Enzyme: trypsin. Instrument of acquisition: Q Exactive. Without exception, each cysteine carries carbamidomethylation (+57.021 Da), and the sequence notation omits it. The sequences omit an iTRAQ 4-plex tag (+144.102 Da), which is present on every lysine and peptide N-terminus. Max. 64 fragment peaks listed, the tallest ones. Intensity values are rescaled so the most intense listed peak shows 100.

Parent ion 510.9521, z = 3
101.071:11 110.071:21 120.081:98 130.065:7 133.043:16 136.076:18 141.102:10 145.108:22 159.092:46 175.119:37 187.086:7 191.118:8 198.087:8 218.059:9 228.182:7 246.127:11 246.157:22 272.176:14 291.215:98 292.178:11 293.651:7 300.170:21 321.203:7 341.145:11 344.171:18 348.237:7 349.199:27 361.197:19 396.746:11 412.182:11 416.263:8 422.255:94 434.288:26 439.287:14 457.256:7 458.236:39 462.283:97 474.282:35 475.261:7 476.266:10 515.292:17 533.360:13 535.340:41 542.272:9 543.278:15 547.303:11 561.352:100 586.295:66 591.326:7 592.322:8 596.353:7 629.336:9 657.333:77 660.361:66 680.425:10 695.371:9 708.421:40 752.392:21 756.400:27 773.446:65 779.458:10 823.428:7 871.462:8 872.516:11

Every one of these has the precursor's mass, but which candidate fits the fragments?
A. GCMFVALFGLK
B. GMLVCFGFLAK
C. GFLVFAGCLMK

Option C, GFLVFAGCLMK. Totals of matched b and y ions: 1 for A, 1 for B and 11 for C.

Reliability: near certain
Peaks accounted for: y1 at 291.22 | y2 at 422.26 | y3 at 535.34 | y4 at 695.37 | y5 at 752.39 | y6 at 823.43 | b2 at 349.20 | b3 at 462.28 | b4 at 561.35 | b5 at 708.42 | b6 at 779.46 | a2 at 321.20 | a3 at 434.29 | a4 at 533.36 | a5 at 680.43 | internal GC at 218.06 | immonium F at 120.08 | immonium C(cam) at 133.04 | whole tag at 145.11